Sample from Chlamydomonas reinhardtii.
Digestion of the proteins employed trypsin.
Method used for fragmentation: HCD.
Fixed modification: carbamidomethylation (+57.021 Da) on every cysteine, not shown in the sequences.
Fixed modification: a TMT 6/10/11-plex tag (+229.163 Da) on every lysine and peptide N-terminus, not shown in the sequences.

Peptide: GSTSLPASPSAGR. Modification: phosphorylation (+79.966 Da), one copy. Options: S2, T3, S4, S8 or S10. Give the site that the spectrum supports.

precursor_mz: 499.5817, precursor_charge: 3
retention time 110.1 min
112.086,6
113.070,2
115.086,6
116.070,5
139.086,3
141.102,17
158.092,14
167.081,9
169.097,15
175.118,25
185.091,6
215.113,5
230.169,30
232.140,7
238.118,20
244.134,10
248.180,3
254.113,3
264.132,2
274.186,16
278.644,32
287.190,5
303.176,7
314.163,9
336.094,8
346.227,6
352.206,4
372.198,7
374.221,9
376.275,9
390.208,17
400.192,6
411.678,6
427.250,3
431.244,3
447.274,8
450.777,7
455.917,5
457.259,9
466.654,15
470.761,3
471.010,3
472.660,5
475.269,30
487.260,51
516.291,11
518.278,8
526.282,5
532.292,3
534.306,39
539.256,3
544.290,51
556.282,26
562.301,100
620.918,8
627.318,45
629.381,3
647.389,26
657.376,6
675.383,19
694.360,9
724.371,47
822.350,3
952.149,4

Placement on S8 fits y5²⁺ at 244.134, y4 at 390.208 and y5 at 487.260; placement on S10 does not. S8 fits y8²⁺ at 411.678, b4 at 562.301 and b5 at 675.383; the alternative, S4, fails to. Checked against b3 at 475.269, b4 at 562.301 and b5 at 675.383: S8 fits, no fit for T3. The site is S8, and the peptide is written GSTSLPAS(ph)PSAGR.

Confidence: 99%
Fragment assignments:
175.118,y1
232.140,y2
303.176,y3
390.208,y4
487.260,y5
244.134,y5²⁺
822.350,y8
411.678,y8²⁺
287.190,b1
374.221,b2
475.269,b3
562.301,b4
675.383,b5
158.092,y1-NH3
215.113,y2-NH3
372.198,y4-H2O
556.282,y6-H3PO4
278.644,y6-H3PO4²⁺
627.318,y7-H3PO4
314.163,y7-H3PO4²⁺
724.371,y8-H3PO4
457.259,b3-H2O
544.290,b4-H2O
657.376,b5-H2O
346.227,a2
447.274,a3
534.306,a4
647.389,a5
141.102,int PA-CO
167.081,int PS-H2O
169.097,int PA
185.091,int PS
336.094,int PAS(ph)
112.086,immonium R-NH3
230.169,whole tag